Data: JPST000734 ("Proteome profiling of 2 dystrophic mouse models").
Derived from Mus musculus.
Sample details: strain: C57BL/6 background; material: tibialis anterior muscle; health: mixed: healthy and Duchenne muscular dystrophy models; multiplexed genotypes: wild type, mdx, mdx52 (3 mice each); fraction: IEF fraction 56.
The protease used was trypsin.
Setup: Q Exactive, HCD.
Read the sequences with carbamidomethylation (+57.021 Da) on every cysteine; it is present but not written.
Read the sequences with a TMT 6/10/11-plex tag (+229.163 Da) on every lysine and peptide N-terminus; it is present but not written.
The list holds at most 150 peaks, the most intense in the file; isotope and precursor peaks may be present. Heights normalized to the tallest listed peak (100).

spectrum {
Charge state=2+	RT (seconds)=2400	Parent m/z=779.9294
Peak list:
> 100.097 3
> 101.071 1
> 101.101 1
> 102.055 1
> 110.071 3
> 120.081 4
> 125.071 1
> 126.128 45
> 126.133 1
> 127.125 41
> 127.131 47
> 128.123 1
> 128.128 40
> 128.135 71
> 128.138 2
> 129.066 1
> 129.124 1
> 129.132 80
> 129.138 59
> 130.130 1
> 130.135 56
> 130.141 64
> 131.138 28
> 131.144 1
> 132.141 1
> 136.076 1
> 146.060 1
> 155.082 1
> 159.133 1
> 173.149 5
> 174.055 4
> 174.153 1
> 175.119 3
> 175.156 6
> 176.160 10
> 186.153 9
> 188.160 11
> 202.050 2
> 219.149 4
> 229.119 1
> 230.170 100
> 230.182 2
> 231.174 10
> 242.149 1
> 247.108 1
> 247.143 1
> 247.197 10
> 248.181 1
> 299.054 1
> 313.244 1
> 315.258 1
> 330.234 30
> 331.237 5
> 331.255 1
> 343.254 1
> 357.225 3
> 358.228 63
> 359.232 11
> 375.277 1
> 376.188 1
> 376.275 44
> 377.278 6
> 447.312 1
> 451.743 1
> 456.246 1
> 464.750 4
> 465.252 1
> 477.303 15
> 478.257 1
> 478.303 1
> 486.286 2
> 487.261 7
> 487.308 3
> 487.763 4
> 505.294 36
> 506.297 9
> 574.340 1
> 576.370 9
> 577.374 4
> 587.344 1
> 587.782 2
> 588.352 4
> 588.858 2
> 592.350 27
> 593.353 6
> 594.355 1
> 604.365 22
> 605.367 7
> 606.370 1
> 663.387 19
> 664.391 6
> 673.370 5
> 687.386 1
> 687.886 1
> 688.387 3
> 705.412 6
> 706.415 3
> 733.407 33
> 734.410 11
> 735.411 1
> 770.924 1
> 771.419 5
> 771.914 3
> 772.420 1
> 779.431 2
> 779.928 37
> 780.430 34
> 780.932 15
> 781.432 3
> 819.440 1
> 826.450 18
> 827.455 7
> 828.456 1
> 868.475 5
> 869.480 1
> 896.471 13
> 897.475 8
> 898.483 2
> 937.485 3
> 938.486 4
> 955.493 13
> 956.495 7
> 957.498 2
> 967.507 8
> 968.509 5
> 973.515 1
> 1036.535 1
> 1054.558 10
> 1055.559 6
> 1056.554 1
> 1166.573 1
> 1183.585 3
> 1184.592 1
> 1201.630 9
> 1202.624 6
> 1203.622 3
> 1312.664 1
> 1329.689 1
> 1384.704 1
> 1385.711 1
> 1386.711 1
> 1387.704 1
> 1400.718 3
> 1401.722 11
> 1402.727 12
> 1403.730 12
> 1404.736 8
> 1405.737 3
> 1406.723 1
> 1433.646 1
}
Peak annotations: {"101.071": "Imm-Q", "102.055": "Imm-E", "120.081": "Imm-F", "126.128": "reporter ion", "126.133": "reporter ion", "127.125": "reporter ion", "127.131": "reporter ion", "128.123": "reporter ion", "128.128": "reporter ion", "128.135": "reporter ion", "128.138": "reporter ion", "129.124": "reporter ion", "129.132": "reporter ion", "129.138": "reporter ion", "130.130": "reporter ion", "130.135": "reporter ion", "130.141": "reporter ion", "131.138": "reporter ion", "131.144": "reporter ion", "132.141": "reporter ion isotope", "136.076": "Imm-Y", "219.149": "internal-FV-CO", "229.119": "internal-VE", "230.170": "cleaved tag", "231.174": "cleaved tag isotope", "247.143": "internal-FV", "330.234": "a1", "331.237": "a1 isotope", "358.228": "b1", "359.232": "b1 isotope", "376.188": "internal-FVE", "376.275": "y1", "377.278": "y1 isotope", "477.303": "a2", "478.303": "a2 isotope", "487.308": "y2-H2O", "505.294": "b2", "506.297": "b2 isotope", "574.340": "y3-H2O", "576.370": "a3", "577.374": "a3 isotope", "587.344": "b3-NH3", "592.350": "y3", "593.353": "y3 isotope", "594.355": "y3 2nd isotope", "604.365": "b3", "605.367": "b3 isotope", "606.370": "b3 2nd isotope", "663.387": "y4", "664.391": "y4 isotope", "705.412": "a4", "706.415": "a4 isotope", "733.407": "b4", "734.410": "b4 isotope", "735.411": "b4 2nd isotope", "770.924": "p-H2O 2+", "771.419": "p-NH3 2+", "771.914": "p-NH3 2+ isotope", "772.420": "p-NH3 2+ 2nd isotope", "779.928": "p 2+", "780.430": "p 2+ isotope", "780.932": "p 2+ 2nd isotope", "781.432": "p 2+ 3rd isotope", "826.450": "y5", "827.455": "y5 isotope", "828.456": "y5 2nd isotope", "868.475": "a5", "869.480": "a5 isotope", "896.471": "b5", "897.475": "b5 isotope", "898.483": "b5 2nd isotope", "937.485": "y6-H2O", "955.493": "y6", "956.495": "y6 isotope", "957.498": "y6 2nd isotope", "967.507": "b6", "968.509": "b6 isotope", "1036.535": "b7-H2O", "1183.585": "b8", "1184.592": "b8 isotope", "1201.630": "y8", "1202.624": "y8 isotope", "1203.622": "y8 2nd isotope"}
Possible identities: {"QFVEYASEK": 0.99}
Mods: only the fixed ones; Share of listed intensity explained: 86%; Backbone bonds with an ion: 7 of 8; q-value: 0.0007; Source protein: Mitofusin-2 (Mfn2, Q80U63); Residues: 664-672